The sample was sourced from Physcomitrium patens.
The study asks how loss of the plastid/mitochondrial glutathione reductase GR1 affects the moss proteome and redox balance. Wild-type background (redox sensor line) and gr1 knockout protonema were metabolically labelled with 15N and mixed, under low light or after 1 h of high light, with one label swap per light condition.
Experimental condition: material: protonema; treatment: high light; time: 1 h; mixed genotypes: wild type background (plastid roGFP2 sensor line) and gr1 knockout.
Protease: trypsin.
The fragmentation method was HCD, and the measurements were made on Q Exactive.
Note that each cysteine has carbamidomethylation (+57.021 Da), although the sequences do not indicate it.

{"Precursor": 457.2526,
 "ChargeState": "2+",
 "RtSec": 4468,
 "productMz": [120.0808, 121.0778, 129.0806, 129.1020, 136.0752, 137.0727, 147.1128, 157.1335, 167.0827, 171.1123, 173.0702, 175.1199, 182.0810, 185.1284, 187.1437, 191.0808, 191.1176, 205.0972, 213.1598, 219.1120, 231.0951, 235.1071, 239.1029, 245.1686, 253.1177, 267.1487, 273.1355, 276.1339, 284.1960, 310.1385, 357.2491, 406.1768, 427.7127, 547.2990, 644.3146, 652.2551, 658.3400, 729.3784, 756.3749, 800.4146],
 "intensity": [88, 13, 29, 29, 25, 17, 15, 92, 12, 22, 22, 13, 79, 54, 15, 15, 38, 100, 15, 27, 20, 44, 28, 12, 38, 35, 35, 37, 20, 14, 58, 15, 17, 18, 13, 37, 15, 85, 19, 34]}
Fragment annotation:
  147.11 y1
  357.25 y3
  658.34 y6
  729.38 y7
  800.41 y8
  185.13 b2
  129.10 y1-18
  157.13 a2
Hits: {"LAAGEDPLK": 0.99}
Modifications: none
Monoisotopic mass: 912.4916 Da
Precursor error: -1.1 ppm
Bond coverage: 5 of 8
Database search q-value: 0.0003
Order not shown by the fragments: G4-D6, P7-L8